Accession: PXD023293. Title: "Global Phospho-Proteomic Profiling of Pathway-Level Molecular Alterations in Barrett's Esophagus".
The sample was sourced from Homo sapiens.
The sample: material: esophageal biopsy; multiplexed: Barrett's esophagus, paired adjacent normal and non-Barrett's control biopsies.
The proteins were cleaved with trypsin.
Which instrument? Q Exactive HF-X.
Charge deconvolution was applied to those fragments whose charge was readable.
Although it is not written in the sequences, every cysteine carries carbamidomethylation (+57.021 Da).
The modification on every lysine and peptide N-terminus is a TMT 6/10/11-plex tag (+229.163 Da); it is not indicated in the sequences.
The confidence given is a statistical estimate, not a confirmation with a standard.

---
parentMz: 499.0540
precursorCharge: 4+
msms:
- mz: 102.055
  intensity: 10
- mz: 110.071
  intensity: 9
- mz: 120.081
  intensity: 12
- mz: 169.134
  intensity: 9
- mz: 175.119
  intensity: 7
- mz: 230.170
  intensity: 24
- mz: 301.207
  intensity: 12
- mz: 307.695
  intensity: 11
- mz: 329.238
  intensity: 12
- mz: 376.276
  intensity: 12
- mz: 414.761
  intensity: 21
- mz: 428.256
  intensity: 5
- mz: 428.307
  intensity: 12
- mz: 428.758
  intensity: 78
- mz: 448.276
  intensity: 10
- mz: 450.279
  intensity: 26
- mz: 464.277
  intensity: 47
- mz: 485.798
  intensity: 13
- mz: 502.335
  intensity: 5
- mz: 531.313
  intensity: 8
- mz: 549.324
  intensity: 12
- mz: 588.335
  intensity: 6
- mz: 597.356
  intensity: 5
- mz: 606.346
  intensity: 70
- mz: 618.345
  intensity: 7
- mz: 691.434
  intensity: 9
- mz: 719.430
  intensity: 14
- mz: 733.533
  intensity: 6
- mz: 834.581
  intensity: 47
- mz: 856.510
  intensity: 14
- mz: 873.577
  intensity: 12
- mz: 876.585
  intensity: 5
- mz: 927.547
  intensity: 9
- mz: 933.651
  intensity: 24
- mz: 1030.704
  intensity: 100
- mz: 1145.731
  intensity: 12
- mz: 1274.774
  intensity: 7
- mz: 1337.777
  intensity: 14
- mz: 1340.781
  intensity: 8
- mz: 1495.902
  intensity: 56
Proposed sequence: AFTGIEDPVTKK (confidence 0.99)
Modified residues: only the fixed ones | Formula: C83[13C]12H156N17[15N]3O25 | Calculated monoisotopic mass: 1992.1864 Da | Precursor error: +0.2 ppm | Intensity explained: 51% | Bond coverage: 11 of 11 | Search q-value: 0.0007 | Protein match: Envoplakin (EVPL, Q92817) | Taxon: Homo sapiens | Residues whose order the peaks leave open: none
Fragment annotation: imm(E) = 102.055 | imm(F) = 120.081 | tag ion = 230.170 | b1 = 301.207 | y1 = 376.276 | b2 = 448.276 | b3-H2O = 531.313 | b3 = 549.324 | b4-H2O = 588.335 | b4 = 606.346 | a5 = 691.434 | b5 = 719.430 | y2 = 733.533 | y3 = 834.581 | y4 = 933.651 | y5 = 1030.704 | y6 = 1145.731 | y7 = 1274.774